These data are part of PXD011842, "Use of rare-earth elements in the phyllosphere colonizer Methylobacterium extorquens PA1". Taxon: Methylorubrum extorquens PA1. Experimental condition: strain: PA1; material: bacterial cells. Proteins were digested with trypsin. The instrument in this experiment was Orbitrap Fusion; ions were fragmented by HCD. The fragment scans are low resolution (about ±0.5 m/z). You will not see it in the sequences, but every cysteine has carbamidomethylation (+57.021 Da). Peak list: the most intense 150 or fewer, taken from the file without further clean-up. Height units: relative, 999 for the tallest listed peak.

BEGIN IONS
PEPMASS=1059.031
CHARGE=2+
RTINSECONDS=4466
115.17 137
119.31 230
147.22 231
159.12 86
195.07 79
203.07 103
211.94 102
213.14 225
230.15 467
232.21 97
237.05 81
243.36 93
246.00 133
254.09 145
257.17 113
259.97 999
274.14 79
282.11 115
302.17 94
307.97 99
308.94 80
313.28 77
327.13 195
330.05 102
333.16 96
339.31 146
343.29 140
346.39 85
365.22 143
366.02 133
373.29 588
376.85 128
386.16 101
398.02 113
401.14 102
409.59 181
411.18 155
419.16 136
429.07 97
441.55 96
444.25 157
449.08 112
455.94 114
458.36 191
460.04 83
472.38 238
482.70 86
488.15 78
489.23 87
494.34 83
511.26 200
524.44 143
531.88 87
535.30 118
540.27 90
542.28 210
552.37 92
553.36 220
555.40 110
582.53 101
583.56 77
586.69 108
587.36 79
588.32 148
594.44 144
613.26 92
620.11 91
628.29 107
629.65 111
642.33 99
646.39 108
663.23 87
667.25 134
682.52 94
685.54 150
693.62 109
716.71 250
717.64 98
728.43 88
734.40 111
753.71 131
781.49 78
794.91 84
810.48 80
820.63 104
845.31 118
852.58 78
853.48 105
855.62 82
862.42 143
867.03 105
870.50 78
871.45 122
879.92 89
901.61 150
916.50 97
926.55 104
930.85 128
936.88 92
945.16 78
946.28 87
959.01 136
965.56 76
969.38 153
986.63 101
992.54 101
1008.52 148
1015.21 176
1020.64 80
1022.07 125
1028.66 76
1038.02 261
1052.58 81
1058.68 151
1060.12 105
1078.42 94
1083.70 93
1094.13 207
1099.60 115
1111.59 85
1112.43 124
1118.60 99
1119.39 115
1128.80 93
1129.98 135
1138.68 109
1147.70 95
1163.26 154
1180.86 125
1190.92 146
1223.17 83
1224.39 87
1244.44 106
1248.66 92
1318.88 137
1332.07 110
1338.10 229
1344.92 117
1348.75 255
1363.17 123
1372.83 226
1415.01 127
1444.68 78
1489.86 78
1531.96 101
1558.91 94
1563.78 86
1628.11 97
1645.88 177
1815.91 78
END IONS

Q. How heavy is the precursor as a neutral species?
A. A neutral mass of 2116.047 Da follows from (m/z − 1.00728) × 2.

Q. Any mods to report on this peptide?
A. Negative.

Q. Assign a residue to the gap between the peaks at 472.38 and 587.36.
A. That is a gap of 114.98, so it matches aspartate (D) (residue mass 115.03).

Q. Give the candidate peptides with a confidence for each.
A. VCIVDSAEDLNANSANALLK (0.99)

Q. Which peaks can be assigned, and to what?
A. 147.22: y_1 | 629.65: y_6 | 901.61: y_9 | 1128.80: y_11 | 1372.83: y_13 | 1645.88: y_16 | 472.38: b_4 | 587.36: b_5 | 232.21: a_2 | 646.39: a_6 | 259.97: b_2 or y_2 | 373.29: b_3 or y_3 | 444.25: y_4 or a_4